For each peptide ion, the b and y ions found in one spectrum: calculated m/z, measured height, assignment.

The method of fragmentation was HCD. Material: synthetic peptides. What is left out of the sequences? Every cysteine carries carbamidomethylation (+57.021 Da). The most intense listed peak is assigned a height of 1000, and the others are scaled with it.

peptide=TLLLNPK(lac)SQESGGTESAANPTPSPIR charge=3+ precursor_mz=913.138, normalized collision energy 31
175.119 (310) y_1; 215.139 (392) b_2; 285.174 (75) y_5^2
288.203 (25) y_2; 328.223 (416) b_3; 384.224 (43) y_7^2
385.256 (92) y_3; 441.307 (93) b_4; 534.308 (14) b_9^2
555.350 (144) b_5; 569.341 (242) y_5; 652.403 (6) b_6
670.388 (91) y_6; 727.865 (13) y_15^2; 767.441 (1000) y_7
814.412 (12) b_15^2; 852.519 (118) b_7; 881.484 (642) y_8
893.447 (12) b_17^2; 939.551 (33) b_8; 952.521 (303) y_9
1023.558 (128) y_10; 1092.032 (78) y_21^2; 1110.590 (188) y_11
1196.652 (36) b_10; 1498.775 (24) b_14; 1541.755 (5) y_16
1627.817 (13) b_15; 1885.889 (7) y_19

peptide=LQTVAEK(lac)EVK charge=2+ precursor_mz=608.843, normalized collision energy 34
147.113 (138) y_1; 242.150 (476) b_2; 246.181 (96) y_2
343.198 (140) b_3; 375.224 (70) y_3; 388.213 (8) y_6^2
437.748 (8) y_7^2; 575.340 (178) y_4; 704.383 (155) y_5
775.420 (556) y_6; 874.488 (278) y_7; 975.536 (1000) y_8

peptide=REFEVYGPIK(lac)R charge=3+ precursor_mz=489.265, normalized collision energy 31
175.119 (239) y_1; 188.121 (15) y_2^2; 244.663 (3) y_3^2
281.635 (22) b_4^2; 286.151 (49) b_2; 293.190 (529) y_4^2
321.700 (201) y_5^2; 375.235 (185) y_2; 403.232 (78) y_6^2
433.219 (105) b_3; 441.211 (4) b_7^2; 452.766 (2) y_7^2
488.319 (236) y_3; 489.738 (16) b_8^2; 562.262 (899) b_4
585.372 (685) y_4; 642.393 (962) y_5; 646.338 (8) b_10^2
661.330 (1000) b_5; 805.457 (281) y_6; 824.394 (109) b_6
881.415 (164) b_7; 904.525 (11) y_7; 1091.552 (4) b_9

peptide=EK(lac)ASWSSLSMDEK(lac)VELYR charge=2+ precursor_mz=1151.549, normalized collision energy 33
175.119 (1000) y_1; 330.166 (577) b_2; 401.203 (562) b_3
451.266 (331) y_3; 580.309 (431) y_4; 679.377 (217) y_5
1008.536 (552) y_7; 1123.563 (332) y_8; 1254.604 (245) y_9
1341.635 (692) y_10; 1628.784 (242) y_13

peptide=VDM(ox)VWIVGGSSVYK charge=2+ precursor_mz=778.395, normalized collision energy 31
147.113 (586) y_1; 310.176 (144) y_2; 349.179 (10) y_7^2
362.138 (1000) b_3; 409.245 (69) y_3; 455.256 (21) y_9^2
496.277 (52) y_4; 548.295 (82) y_10^2; 640.330 (195) y_6
647.286 (236) b_5; 671.347 (171) y_12^2; 697.352 (846) y_7
760.370 (464) b_6; 796.420 (792) y_8; 909.504 (345) y_9
1060.513 (24) b_10; 1095.583 (474) y_10; 1147.545 (28) b_11
1194.652 (263) y_11; 1456.714 (20) y_13

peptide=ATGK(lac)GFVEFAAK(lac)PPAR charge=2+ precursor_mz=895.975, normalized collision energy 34
173.092 (75) b_2; 175.119 (86) y_1; 230.114 (19) b_3
246.156 (8) y_2; 343.209 (58) y_3; 430.230 (52) b_4
440.262 (1000) y_4; 487.251 (41) b_5; 579.319 (43) y_10^2
634.320 (41) b_6; 640.378 (181) y_5; 711.415 (248) y_6
733.388 (15) b_7; 782.452 (321) y_7; 862.430 (15) b_8
929.520 (492) y_8; 1009.499 (12) b_9; 1058.563 (800) y_9
1080.536 (9) b_10; 1157.631 (583) y_10; 1304.700 (228) y_11
1361.721 (659) y_12; 1561.837 (14) y_13; 1618.859 (29) y_14

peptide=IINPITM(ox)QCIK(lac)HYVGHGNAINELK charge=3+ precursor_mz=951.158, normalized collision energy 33
147.113 (331) y_1; 227.175 (1000) b_2; 260.197 (349) y_2
341.218 (704) b_3; 389.239 (163) y_3; 438.271 (147) b_4
503.282 (395) y_4; 687.404 (295) y_6; 726.373 (256) y_13^2
801.446 (184) y_7; 858.468 (597) y_8; 995.527 (337) y_9
1052.548 (931) y_10; 1314.680 (437) y_12; 1451.739 (320) y_13
1651.855 (165) y_14